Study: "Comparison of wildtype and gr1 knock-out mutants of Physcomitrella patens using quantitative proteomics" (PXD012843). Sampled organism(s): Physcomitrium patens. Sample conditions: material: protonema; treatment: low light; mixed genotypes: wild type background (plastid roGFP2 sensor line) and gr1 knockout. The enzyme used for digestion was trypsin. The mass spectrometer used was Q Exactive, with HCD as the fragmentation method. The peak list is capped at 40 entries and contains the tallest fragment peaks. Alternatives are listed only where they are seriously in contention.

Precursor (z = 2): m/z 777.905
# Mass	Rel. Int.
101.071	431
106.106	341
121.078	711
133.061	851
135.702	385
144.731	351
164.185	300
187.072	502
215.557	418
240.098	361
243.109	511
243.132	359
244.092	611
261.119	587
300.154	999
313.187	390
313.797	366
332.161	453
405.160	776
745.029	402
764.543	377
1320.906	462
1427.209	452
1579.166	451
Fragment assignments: nothing assigned
Suggested sequence: unassigned